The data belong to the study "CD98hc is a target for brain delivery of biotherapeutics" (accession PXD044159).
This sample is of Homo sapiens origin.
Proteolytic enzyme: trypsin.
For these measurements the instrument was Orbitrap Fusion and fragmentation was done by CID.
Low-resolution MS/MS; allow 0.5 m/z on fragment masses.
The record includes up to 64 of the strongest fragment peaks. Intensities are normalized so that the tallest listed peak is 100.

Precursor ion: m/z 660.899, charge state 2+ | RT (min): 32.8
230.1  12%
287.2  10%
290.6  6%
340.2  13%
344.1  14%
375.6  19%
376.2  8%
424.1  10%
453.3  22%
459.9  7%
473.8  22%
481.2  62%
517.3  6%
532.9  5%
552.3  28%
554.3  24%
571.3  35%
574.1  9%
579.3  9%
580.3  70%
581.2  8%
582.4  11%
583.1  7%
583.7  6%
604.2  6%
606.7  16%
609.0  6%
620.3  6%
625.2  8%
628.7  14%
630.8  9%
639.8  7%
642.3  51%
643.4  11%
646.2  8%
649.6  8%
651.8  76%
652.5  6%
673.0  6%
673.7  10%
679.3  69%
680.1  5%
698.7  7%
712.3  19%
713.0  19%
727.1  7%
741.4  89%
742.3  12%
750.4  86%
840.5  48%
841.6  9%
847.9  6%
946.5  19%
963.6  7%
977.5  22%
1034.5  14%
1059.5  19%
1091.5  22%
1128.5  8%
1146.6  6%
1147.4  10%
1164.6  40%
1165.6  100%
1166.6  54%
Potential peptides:
#1 [TMT6plex]-GGHVVAPVLSR, 99%
Modifications: a TMT 6/10/11-plex tag on the N-terminus | Formula: C56[13C]4H102N17[15N]O15 | Explained intensity: 62% | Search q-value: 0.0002 | Protein match: Glutathione hydrolase 5 proenzyme (GGT5, P36269) | Taxon: Homo sapiens
Ions assigned: 287.2 (b1+); 340.2 (b5++); 344.1 (b2+); 453.3 (a3+); 473.8 (b8++); 481.2 (b3+); 552.3 (a4+); 554.3 (y5-NH3+); 571.3 (y5+); 580.3 (b4+); 581.2 (b4+ 13C); 642.3 (y6+); 643.4 (y6+ 13C); 651.8 (precursor-H2O++); 679.3 (b5+); 680.1 (b5+ 13C); 741.4 (y7+); 742.3 (y7+ 13C); 750.4 (b6+); 840.5 (y8+); 841.6 (y8+ 13C); 946.5 (b8+); 977.5 (y9+); 1034.5 (y10+); 1059.5 (b9+); 1128.5 (b10-H2O+); 1146.6 (b10+)